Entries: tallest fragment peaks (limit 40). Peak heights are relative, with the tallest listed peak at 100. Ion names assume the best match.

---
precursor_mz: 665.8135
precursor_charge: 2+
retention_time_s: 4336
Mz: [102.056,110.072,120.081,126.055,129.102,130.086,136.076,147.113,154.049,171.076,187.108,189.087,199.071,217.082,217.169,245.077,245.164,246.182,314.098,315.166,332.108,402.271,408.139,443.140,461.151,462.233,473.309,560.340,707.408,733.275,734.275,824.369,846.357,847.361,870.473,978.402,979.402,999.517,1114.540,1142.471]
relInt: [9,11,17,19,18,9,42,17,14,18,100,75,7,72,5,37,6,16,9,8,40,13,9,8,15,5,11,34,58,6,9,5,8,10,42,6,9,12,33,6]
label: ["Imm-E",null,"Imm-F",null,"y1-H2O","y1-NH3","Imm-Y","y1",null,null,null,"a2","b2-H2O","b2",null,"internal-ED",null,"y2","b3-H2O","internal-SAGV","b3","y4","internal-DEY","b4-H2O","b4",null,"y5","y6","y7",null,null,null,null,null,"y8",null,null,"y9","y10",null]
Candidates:
1) SEDEYFSAGVVK: 99%
Molecular formula: C59H87N13O22 | Precursor mass error: +2.7 ppm | Matched intensity: 72% | Cleavages seen: 9 of 11 | Organism: Homo sapiens | Observed mass: 1329.612 Da | Residues whose order the peaks leave open: S1-E2, G9-V10

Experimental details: Taxon: Homo sapiens. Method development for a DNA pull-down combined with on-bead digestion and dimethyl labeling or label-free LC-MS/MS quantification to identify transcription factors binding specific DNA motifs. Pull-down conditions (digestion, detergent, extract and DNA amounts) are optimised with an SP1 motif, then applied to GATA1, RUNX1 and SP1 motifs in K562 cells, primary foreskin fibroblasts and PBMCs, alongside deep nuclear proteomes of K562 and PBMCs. Experimental condition: material: peripheral blood mononuclear cell nuclear extract; treatment: none (nuclear proteome); extract: nuclear extract, FASP digest; method: label-free, SAX fractionation; fraction: SAX pH 4. Fragmentation mode: HCD.